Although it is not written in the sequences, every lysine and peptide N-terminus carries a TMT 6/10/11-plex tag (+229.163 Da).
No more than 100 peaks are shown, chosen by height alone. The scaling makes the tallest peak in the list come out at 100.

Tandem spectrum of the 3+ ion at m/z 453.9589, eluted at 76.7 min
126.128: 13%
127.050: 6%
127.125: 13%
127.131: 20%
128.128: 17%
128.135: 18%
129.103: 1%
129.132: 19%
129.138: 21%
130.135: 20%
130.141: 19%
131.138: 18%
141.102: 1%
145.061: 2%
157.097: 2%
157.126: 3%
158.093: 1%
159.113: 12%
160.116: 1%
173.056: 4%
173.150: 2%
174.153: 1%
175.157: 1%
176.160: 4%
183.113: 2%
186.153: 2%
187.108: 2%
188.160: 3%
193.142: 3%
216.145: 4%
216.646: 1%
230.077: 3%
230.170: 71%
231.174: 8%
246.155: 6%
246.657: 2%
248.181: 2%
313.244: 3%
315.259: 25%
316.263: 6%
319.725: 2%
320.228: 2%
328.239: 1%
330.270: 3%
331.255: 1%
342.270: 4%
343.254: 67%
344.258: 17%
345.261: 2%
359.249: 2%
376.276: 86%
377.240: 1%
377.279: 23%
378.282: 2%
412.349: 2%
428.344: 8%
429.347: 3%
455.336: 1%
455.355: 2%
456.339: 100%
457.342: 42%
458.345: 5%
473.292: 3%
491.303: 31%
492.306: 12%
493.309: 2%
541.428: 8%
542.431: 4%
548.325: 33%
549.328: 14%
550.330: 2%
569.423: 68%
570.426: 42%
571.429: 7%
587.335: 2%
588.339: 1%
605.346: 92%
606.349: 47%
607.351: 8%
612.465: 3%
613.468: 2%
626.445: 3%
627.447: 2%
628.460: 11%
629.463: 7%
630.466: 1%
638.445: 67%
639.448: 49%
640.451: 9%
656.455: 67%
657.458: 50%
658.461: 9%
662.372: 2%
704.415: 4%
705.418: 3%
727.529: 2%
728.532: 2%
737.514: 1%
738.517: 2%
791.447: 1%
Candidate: ILLSVGGDK, probability 99%
PTMs: only the fixed ones; Chemical formula: C56[13C]8H112N12[15N]2O17; Mass error: +0.7 ppm; Share of listed intensity explained: 95%; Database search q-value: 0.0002; Residues whose order the peaks leave open: none
Assignments:
126.128,reporter
127.125,reporter
127.131,reporter
128.128,reporter
128.135,reporter
129.103,int(VG-CO)
129.132,reporter
129.138,reporter
130.135,reporter
130.141,reporter
131.138,reporter
145.061,int(GD-CO)
157.097,int(VG)
159.113,int(SV-CO)
160.116,int(SV-CO) M+1
173.056,int(GD)
187.108,int(SV)
230.077,int(GGD)
230.170,intact tag
231.174,intact tag M+1
246.155,y2(2+)
246.657,y2(2+) M+1
315.259,a1
316.263,a1 M+1
343.254,b1
344.258,b1 M+1
345.261,b1 M+2
359.249,y1-NH3
376.276,y1
377.279,y1 M+1
378.282,y1 M+2
428.344,a2
429.347,a2 M+1
456.339,b2
457.342,b2 M+1
458.345,b2 M+2
473.292,y2-H2O
491.303,y2
492.306,y2 M+1
493.309,y2 M+2
541.428,a3
542.431,a3 M+1
548.325,y3
549.328,y3 M+1
550.330,y3 M+2
569.423,b3
570.426,b3 M+1
571.429,b3 M+2
587.335,y4-H2O
588.339,y4-H2O M+1
605.346,y4
606.349,y4 M+1
607.351,y4 M+2
628.460,a4
629.463,a4 M+1
630.466,a4 M+2
638.445,b4-H2O
639.448,b4-H2O M+1
640.451,b4-H2O M+2
656.455,b4
657.458,b4 M+1
658.461,b4 M+2
704.415,y5
705.418,y5 M+1
737.514,b5-H2O
791.447,y6

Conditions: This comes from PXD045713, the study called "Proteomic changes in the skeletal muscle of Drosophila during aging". The sample originates from Drosophila melanogaster. Sample conditions: run type: fraction series; strain: w1118; material: thorax (skeletal muscle), male; mixed conditions: age 1 week and 8 weeks; fraction: 15. Enzyme: trypsin. Acquisition details: instrument Orbitrap Fusion, fragmentation HCD.